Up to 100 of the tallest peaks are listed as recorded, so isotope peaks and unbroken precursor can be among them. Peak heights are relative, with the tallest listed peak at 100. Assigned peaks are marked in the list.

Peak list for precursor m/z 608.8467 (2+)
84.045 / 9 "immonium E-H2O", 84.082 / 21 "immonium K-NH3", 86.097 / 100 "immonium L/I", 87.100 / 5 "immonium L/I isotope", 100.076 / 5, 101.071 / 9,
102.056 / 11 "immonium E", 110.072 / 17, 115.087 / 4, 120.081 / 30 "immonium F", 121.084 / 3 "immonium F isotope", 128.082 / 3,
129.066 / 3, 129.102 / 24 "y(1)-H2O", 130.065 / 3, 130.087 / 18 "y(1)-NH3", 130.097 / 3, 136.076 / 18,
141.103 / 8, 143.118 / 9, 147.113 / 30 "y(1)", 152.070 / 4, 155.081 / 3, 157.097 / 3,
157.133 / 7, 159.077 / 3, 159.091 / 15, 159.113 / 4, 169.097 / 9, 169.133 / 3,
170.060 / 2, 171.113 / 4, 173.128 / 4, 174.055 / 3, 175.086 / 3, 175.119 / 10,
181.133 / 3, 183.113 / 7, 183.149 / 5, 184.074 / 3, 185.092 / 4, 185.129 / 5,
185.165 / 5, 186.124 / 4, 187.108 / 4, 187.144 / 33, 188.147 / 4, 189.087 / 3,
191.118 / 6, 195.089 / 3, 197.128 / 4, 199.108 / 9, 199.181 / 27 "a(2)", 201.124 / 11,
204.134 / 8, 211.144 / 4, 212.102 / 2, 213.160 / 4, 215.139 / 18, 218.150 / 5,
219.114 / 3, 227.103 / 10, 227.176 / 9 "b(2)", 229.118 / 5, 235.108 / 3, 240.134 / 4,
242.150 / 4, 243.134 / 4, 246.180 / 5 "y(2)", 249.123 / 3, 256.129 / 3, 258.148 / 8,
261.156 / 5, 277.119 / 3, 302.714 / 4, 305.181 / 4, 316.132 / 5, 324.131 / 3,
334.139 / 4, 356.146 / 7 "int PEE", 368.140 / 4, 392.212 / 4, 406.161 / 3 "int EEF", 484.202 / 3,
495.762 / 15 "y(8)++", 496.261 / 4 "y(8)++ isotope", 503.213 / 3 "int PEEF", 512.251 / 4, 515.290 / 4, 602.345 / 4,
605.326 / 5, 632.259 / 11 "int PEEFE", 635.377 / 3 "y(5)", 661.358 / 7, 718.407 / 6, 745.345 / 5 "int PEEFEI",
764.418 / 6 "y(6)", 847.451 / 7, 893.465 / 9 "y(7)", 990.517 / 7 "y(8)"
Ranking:
#1 LLPEEFEIVK 0.99
Elemental formula: C58H93N11O17 | Calculated mass: 1215.6751 Da | Matched intensity: 46% | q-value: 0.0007 | Protein's organism: Caenorhabditis elegans | Precursor neutral mass: 1215.679 Da | Stretches of unproven order: F6-I8

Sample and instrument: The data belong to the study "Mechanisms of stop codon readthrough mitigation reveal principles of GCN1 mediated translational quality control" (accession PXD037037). The study's record names Caenorhabditis elegans and Homo sapiens. The protease here was trypsin. How were the spectra acquired? On Q Exactive HF, using HCD.